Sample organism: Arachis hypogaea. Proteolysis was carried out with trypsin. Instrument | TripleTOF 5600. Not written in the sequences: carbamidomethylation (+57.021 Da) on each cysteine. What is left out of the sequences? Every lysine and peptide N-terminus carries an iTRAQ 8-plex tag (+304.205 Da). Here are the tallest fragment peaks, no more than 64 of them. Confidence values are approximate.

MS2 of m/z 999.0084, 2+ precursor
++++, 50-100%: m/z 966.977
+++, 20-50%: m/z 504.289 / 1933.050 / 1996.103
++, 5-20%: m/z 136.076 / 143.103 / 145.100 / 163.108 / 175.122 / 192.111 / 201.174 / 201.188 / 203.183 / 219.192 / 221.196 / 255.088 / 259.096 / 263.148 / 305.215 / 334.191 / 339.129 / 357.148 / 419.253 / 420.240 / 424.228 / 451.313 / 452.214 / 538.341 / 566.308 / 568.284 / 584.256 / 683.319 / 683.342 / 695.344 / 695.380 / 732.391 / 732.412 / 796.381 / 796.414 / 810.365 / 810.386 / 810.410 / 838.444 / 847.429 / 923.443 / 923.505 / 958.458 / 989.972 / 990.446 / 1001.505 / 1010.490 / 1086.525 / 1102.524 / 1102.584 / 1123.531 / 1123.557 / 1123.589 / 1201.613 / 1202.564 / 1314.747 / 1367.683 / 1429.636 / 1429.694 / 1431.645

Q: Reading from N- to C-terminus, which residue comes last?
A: Arginine (R)

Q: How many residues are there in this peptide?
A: The peptide has 13 residues.

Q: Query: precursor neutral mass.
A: 1996.002 Da = 2 × (m/z − 1.00728).

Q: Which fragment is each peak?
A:
y1: 175.12
y4: 568.28
y5: 683.32
y6: 796.41
y11: 1431.65
b1: 419.25
b3: 695.38
b4: 810.39
b6: 1086.53
b9: 1429.69
y4-CH4SO: 504.29
y7-CH4SO: 847.43
y8-CH4SO: 1010.49
parent-H2O++: 989.97
imm. Y: 136.08
cleaved tag: 305.22

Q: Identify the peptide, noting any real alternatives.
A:
  NFEDIYDLDVFM(ox)R (99%)